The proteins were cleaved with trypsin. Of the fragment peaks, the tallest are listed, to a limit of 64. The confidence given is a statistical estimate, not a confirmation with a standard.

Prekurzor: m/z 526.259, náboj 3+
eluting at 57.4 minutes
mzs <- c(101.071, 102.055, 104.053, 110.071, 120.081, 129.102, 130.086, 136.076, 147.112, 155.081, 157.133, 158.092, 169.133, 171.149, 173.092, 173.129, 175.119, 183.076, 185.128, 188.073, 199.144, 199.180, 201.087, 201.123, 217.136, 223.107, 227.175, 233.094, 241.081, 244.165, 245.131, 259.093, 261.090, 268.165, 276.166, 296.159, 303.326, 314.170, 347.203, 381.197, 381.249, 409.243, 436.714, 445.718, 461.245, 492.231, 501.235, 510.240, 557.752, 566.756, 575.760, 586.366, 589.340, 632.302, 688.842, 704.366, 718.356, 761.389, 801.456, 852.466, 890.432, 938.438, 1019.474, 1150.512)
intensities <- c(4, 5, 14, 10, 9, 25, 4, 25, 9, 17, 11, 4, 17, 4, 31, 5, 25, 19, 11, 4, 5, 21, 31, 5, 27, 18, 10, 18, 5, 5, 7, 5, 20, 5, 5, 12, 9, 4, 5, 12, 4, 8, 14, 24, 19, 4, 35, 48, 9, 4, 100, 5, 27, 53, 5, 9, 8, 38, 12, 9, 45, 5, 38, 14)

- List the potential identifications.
  EALLMEEGDKNATR [confident]

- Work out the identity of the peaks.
  a1 = 102.06, immonium M = 104.05, internal AL-CO = 157.13, y1-NH3 = 158.09, a2 = 173.09, y1 = 175.12, b2-H2O = 183.08, internal AL = 185.13, internal LL-CO = 199.18, b2 = 201.09, internal LM-CO = 217.14, internal LL = 227.18, internal ME-CO = 233.09, internal EE-H2O = 241.08, internal LM = 245.13, internal EE = 259.09, internal ME = 261.09, y2 = 276.17, b3-H2O = 296.16, b3 = 314.17, y3 = 347.20, y7++ = 381.20, b4-H2O = 409.24, y8-H2O++ = 436.71, y8++ = 445.72, y4 = 461.25, y9-H2O++ = 501.24, y9++ = 510.24, y10-H2O++ = 566.76, y10++ = 575.76, y5 = 589.34, y11++ = 632.30, y12++ = 688.84, y6 = 704.37, y7 = 761.39, y8 = 890.43, y9 = 1019.47, y10 = 1150.51

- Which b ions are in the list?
  b2 and b3.